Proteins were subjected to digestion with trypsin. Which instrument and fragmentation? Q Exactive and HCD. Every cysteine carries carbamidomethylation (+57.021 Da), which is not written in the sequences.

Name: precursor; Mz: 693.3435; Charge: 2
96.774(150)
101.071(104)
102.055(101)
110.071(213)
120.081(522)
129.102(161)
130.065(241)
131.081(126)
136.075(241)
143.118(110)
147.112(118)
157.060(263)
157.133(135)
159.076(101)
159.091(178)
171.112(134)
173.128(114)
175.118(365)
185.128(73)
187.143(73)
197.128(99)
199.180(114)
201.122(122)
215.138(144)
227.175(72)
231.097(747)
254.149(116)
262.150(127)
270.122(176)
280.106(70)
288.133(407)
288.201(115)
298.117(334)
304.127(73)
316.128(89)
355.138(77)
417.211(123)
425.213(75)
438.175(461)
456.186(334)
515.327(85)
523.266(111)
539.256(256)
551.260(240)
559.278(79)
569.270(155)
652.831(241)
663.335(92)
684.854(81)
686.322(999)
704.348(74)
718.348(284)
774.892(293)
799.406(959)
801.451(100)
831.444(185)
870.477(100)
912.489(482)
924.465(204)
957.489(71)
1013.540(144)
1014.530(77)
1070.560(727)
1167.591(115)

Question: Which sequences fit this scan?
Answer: EWGTLIFNYSR
Est. probability: 0.99

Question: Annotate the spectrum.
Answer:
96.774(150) [unassigned]
101.071(104) [unassigned]
102.055(101) [a1]
110.071(213) [unassigned]
120.081(522) [Imm-F]
129.102(161) [unassigned]
130.065(241) [unassigned]
131.081(126) [internal GT-CO]
136.075(241) [Imm-Y]
143.118(110) [unassigned]
147.112(118) [unassigned]
157.060(263) [unassigned]
157.133(135) [unassigned]
159.076(101) [internal GT]
159.091(178) [Imm-W]
171.112(134) [unassigned]
173.128(114) [unassigned]
175.118(365) [y1]
185.128(73) [unassigned]
187.143(73) [internal TL-CO]
197.128(99) [internal TL-H2O]
199.180(114) [internal LI-CO]
201.122(122) [unassigned]
215.138(144) [internal TL]
227.175(72) [internal LI]
231.097(747) [unassigned]
254.149(116) [unassigned]
262.150(127) [y2]
270.122(176) [unassigned]
280.106(70) [unassigned]
288.133(407) [a2]
288.201(115) [unassigned]
298.117(334) [b2-H2O]
304.127(73) [unassigned]
316.128(89) [b2]
355.138(77) [b3-H2O]
417.211(123) [unassigned]
425.213(75) [y3]
438.175(461) [unassigned]
456.186(334) [b4-H2O]
515.327(85) [unassigned]
523.266(111) [unassigned]
539.256(256) [y4]
551.260(240) [unassigned]
559.278(79) [unassigned]
569.270(155) [b5-H2O]
652.831(241) [unassigned]
663.335(92) [unassigned]
684.854(81) [unassigned]
686.322(999) [y5]
704.348(74) [unassigned]
718.348(284) [unassigned]
774.892(293) [unassigned]
799.406(959) [y6]
801.451(100) [unassigned]
831.444(185) [unassigned]
870.477(100) [unassigned]
912.489(482) [y7]
924.465(204) [unassigned]
957.489(71) [unassigned]
1013.540(144) [y8]
1014.530(77) [unassigned]
1070.560(727) [y9]
1167.591(115) [unassigned]

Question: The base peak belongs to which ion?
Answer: Ion y5 is the peak at m/z 686.322: the last 5 residues (FNYSR), charge 1+.

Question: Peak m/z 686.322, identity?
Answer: The ion at m/z 686.322 is y5, corresponding to the last 5 residues (FNYSR), charge 1+.

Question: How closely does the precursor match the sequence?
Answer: Calculated m/z 693.3461 implies an error of -3.7 ppm.